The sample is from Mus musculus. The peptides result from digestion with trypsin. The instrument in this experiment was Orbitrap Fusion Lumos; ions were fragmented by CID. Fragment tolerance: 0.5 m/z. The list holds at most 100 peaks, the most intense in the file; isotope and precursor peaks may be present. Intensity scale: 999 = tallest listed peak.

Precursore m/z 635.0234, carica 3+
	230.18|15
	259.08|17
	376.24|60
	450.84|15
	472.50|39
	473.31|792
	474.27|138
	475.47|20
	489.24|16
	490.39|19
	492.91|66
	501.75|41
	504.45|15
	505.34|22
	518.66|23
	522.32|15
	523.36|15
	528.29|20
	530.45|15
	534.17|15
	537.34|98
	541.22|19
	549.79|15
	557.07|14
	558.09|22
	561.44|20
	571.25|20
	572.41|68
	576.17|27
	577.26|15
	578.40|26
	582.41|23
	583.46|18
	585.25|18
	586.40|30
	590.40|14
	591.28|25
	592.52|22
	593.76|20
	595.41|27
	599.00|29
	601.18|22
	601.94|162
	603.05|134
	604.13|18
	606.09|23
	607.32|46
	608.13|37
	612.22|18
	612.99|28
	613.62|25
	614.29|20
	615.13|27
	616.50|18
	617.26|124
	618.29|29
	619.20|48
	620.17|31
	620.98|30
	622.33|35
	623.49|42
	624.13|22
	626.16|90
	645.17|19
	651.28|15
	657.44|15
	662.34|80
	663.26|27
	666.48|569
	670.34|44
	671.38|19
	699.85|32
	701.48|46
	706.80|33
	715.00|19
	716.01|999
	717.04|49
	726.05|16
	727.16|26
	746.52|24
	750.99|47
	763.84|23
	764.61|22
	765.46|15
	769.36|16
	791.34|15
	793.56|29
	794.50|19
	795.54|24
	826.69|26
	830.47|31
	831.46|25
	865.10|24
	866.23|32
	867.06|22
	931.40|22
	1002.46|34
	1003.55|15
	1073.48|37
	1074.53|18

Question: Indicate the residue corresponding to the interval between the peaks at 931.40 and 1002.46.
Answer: The match is alanine (A): gap 71.06, residue mass 71.04.

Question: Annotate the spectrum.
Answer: 376.24 -> y1, 473.31 -> y2, 474.27 -> y2 iso1, 501.75 -> b8^2+, 537.34 -> y8^2+ or b9^2+, 572.41 -> y3, 601.94 -> b10^2+, 662.34 -> b4, 663.26 -> b4 iso1, 666.48 -> b11^2+, 701.48 -> y4, 716.01 -> b12^2+, 931.40 -> b7, 1002.46 -> b8, 1003.55 -> b8 iso1

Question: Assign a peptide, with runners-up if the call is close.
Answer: {"(+229.16)-GDFLPATAAEEVPK(+229.16)": 0.99}

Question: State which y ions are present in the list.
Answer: y1, y2, y3 and y4.

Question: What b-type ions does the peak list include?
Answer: b4, b7, b8, b10, b11 and b12.

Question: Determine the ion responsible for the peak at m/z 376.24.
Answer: The ion y1 accounts for m/z 376.24: the last residue (K), charge 1+.

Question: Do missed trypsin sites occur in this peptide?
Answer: No site was missed.